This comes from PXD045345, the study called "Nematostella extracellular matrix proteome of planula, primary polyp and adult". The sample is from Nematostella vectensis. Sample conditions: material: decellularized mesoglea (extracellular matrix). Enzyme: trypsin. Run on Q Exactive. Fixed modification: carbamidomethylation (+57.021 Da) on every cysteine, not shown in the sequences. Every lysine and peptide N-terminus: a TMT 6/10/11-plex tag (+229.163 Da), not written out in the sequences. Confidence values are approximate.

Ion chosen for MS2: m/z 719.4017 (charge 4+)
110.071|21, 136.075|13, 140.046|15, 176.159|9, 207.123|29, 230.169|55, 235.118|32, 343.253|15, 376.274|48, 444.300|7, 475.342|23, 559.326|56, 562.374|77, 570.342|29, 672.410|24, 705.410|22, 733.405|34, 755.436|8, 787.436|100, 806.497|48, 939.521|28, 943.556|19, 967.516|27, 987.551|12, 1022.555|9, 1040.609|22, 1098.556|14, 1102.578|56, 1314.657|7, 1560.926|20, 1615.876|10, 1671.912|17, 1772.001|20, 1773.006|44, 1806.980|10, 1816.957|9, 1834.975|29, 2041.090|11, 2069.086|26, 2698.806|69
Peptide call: LTDIDVTDPDKYPHMLSVK [0.99]
Elemental formula: C121[13C]12H215N26[15N]3O38S
Calculated monoisotopic mass: 2873.5817 Da
Precursor error: -1.4 ppm
Bonds covered: 15 of 18
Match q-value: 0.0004
Source protein: U6 snRNA-associated Sm-like protein LSm2 (NEMVEDRAFT_v1g172574, A7SNR1)
Protein positions: 40-58
Protein's organism: Nematostella vectensis
Measured neutral mass: 2873.578 Da
Order not fixed by the main ion series: V6-T7, P9-D10, M15-L16
Explained peaks:
- 110.071: immonium H
- 136.075: immonium Y
- 207.123: internal PH-CO
- 230.169: whole tag
- 235.118: internal PH
- 343.253: b1
- 376.274: y1
- 444.300: b2
- 475.342: y2
- 559.326: b3
- 562.374: y3
- 570.342: internal PDK
- 672.410: b4
- 733.405: internal PDKY
- 755.436: internal KYPH
- 787.436: b5
- 806.497: y5
- 943.556: y6
- 967.516: internal PDKYPH
- 987.551: b7
- 1040.609: y7
- 1102.578: b8
- 1314.657: b10
- 1560.926: y9
- 1671.912: b11
- 1773.006: y11
- 1806.980: a12
- 1816.957: b12-H2O
- 1834.975: b12
- 2041.090: a14
- 2069.086: b14